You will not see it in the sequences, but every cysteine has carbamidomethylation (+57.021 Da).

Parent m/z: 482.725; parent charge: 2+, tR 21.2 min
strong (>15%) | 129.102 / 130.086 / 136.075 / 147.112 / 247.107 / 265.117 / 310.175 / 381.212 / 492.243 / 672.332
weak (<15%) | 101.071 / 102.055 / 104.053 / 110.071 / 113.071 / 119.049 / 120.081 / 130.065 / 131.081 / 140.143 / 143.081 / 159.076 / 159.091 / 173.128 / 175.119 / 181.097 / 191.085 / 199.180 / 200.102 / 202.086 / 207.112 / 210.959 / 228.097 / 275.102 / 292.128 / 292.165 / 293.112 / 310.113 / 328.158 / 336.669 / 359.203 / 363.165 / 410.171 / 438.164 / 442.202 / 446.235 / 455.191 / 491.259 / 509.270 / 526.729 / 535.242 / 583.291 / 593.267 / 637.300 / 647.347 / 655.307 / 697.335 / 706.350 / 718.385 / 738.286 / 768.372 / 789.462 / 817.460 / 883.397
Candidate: EYYQAYK
Estimated probability: 99%
Modified residues: none
Elemental formula: C46H61N9O14
Calculated mass: 963.4338 Da
Share of listed intensity explained: 67%
Bond coverage: 5 of 6
Neutral mass: 963.435 Da
Matched peaks: [(101.071, "imm Q"), (102.055, "a(1)"), (129.102, "y(1)-H2O"), (130.086, "y(1)-NH3"), (136.075, "imm Y"), (147.112, "y(1)"), (200.102, "int. QA"), (265.117, "a(2)"), (275.102, "b(2)-H2O"), (292.128, "int. YQ"), (292.165, "y(2)-H2O"), (293.112, "b(2)"), (310.175, "y(2)"), (328.158, "y(5)-NH3++"), (336.669, "y(5)++"), (363.165, "int. YQA"), (381.212, "y(3)"), (438.164, "b(3)-H2O"), (455.191, "int. YYQ"), (491.259, "y(4)-H2O"), (492.243, "y(4)-NH3"), (509.270, "y(4)"), (655.307, "y(5)-NH3"), (672.332, "y(5)")]

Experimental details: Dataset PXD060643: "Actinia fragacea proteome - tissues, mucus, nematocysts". Organism: Actinia fragacea. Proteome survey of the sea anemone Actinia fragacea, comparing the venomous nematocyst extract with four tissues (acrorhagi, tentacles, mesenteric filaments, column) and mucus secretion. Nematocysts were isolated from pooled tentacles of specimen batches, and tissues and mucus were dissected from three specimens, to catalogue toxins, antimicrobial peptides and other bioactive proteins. Conditions of this sample: material: nematocysts; extract: SDT buffer protein extract, trypsin digest. Protease used: trypsin. The instrument in this experiment was Q Exactive HF.